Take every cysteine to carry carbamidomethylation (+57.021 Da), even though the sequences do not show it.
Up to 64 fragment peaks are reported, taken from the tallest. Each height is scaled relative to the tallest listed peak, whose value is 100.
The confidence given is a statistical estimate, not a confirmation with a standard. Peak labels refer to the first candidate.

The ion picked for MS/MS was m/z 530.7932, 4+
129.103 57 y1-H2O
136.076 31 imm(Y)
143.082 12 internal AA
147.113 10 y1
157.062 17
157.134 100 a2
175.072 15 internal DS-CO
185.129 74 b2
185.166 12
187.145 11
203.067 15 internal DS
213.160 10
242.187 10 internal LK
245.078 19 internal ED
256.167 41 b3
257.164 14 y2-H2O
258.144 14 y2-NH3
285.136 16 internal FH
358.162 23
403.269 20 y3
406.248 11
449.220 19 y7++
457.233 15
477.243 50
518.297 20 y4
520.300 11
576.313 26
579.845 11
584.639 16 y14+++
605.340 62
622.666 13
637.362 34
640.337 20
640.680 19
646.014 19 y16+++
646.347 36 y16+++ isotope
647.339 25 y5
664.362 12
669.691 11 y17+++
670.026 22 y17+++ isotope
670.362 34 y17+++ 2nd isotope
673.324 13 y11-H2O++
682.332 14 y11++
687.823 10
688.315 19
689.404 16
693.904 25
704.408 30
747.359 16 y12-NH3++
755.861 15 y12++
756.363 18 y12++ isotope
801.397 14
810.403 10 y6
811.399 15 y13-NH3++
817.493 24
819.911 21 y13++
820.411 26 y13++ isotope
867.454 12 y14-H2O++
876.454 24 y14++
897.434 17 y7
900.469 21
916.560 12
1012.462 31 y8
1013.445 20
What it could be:
- LAALLKFHTLDSYEDKQK, probability 99%
Modifications: none
Chemical formula: C97H154N24O29
Theoretical neutral mass: 2119.1314 Da
Precursor error: +5.8 ppm
Matched intensity: 62%
Bond coverage: 14 of 17
Taxon: Homo sapiens
Observed mass: 2119.144 Da

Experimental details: Species of origin: Homo sapiens. Protease: trypsin. Fragmentation type: HCD.